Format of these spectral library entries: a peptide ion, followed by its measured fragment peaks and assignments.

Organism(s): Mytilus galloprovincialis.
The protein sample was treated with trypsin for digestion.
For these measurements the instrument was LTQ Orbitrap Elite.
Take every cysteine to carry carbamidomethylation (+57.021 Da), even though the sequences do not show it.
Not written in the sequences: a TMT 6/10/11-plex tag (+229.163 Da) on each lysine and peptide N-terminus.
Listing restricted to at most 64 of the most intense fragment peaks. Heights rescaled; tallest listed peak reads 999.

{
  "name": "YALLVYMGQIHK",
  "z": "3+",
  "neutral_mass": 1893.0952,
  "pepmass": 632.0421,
  "moz": [101.071, 103.236, 104.053, 110.072, 120.082, 136.076, 156.078, 175.120, 186.088, 230.171, 248.182, 253.243, 253.256, 255.250, 255.262, 257.257, 259.264, 259.276, 261.270, 267.118, 292.183, 359.218, 359.252, 365.240, 367.230, 376.278, 393.235, 464.274, 512.334, 513.337, 549.360, 559.195, 577.359, 624.391, 626.421, 640.249, 652.571, 654.428, 662.445, 690.443, 692.370, 758.303, 784.536, 789.512, 811.497, 854.744, 858.847, 903.970, 942.539, 952.570, 965.649, 977.571, 1026.517, 1031.122, 1080.569, 1097.999, 1113.086, 1204.026, 1239.100, 1294.841, 1365.959, 1561.144, 1839.962, 1868.250],
  "intensity": [45, 45, 65, 297, 148, 485, 48, 57, 60, 643, 160, 450, 479, 539, 411, 310, 273, 329, 389, 70, 47, 56, 43, 142, 94, 402, 144, 276, 43, 513, 67, 47, 731, 48, 91, 42, 47, 57, 79, 999, 42, 52, 43, 458, 92, 67, 44, 46, 67, 107, 46, 50, 48, 49, 59, 50, 54, 48, 61, 52, 55, 57, 71, 67],
  "ann": ["Imm-Q", "", "Imm-M", "Imm-H", "", "Imm-Y", "", "", "internal GQ", "whole tag", "", "", "", "", "", "", "", "", "", "", "", "", "y1-NH3", "a1", "", "y1", "b1", "b2", "", "y2", "a3", "", "b3", "", "y3", "", "", "", "a4", "b4", "", "", "", "b5", "y5", "", "", "", "y6", "b6", "", "", "", "", "", "", "", "", "", "", "", "", "", ""]
}
Probability: 0.99